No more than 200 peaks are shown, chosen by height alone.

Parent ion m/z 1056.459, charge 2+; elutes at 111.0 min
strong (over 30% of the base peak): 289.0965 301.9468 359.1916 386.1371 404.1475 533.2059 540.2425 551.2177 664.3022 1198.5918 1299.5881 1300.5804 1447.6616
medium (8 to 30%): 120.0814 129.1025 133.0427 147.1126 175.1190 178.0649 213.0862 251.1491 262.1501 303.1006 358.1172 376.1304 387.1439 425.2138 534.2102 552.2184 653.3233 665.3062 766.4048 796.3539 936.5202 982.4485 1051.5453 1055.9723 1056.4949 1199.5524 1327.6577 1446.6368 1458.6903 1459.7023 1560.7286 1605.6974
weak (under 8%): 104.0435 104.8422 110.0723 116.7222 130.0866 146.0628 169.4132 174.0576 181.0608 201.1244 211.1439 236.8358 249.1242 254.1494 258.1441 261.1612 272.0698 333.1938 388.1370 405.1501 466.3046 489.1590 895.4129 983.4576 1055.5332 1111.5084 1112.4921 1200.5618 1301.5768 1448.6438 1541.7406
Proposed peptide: C[Carbamidomethyl]QSMM[Oxidation]MEFDGLLLDYSR
Estimated probability: 0.85
PTMs: carbamidomethylation on C1 and oxidation on M5 | Share of listed intensity explained: 28% | Neutral mass: 2110.903 Da | Order not shown by the fragments: C1-Q2, G10-L11
Peak assignments:
mz,ion
175.1190,y(1) +R
262.1501,y(2) +S
425.2138,y(3) +Y
540.2425,y(4) +D
653.3233,y(5) +L
766.4048,y(6) +L
936.5202,y(8) +GL
1051.5453,y(9) +D
1198.5918,y(10) +F
1327.6577,y(11) +E
1458.6903,y(12) +M
1605.6974,y(13) +M[Oxidation]
289.0965,b(2) +C[Carbamidomethyl]Q
376.1304,b(3) +S
272.0698,b(2)-NH3
358.1172,b(3)-H2O
489.1590,b(4)-H2O
133.0427,a(1)
120.0814,immonium F
1459.7023,y(12) iso1

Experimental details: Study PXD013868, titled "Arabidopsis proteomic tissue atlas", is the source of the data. In terms of species, the sample is from Arabidopsis thaliana. Experimental condition: strain: Columbia-0; genotype: wild type. The sample was digested using trypsin. Mass spectrometer: Q Exactive HF. Fragmentation method: HCD.